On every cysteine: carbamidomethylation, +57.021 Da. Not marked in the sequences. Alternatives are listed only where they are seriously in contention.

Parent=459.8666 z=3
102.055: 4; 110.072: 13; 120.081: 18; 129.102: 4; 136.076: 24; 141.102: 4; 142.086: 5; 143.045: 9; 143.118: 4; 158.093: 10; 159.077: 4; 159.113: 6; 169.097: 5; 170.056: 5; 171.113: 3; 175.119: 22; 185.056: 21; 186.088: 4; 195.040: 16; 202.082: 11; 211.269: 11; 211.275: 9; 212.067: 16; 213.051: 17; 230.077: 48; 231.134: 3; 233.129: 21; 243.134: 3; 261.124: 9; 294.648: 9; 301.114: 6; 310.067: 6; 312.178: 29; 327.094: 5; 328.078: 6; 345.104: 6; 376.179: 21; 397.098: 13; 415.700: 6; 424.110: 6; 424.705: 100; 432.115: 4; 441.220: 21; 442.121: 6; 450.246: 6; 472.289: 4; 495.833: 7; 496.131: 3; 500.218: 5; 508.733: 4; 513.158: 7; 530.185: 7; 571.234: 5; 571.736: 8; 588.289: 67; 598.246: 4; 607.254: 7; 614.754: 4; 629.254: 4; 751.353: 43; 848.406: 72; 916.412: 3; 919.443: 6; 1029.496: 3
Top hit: DNDNAPYFEHR
Match confidence: 0.99
Calculated mass: 1376.5745 Da | Bond coverage: 9 of 10 | From protein: Desmocollin-1 (DSC1, Q08554) | Neutral mass: 1376.578 Da | Residues whose order the peaks leave open: D1-N2
Annotation: {"424.705": "y6 2+", "848.406": "y6", "588.289": "y4", "230.077": "b2", "751.353": "y5", "312.178": "y2", "136.076": "immonium Y", "175.119": "y1", "233.129": "internal-PY-CO", "376.179": "y5 2+", "441.220": "y3", "120.081": "immonium F", "213.051": "b2-NH3", "212.067": "b2-H2O", "110.072": "immonium H", "202.082": "a2", "158.093": "y1-NH3", "261.124": "internal-PY", "294.648": "y4 2+", "530.185": "b5", "513.158": "b5-NH3", "919.443": "y7", "442.121": "b4-NH3", "415.700": "y6-H2O 2+", "301.114": "internal-DNA", "328.078": "b3-NH3", "345.104": "b3", "169.097": "internal-AP", "327.094": "b3-H2O", "141.102": "internal-AP-CO", "102.055": "immonium E", "186.088": "internal-NA", "508.733": "y8-NH3 2+"}

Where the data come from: The specimen is from Homo sapiens. The sample: strain: U2OS; material: cells; extract: SUMO-modified peptides enriched; method: Q Exactive HF, fractionated; fraction: fraction 3. Fragmentation was done with HCD.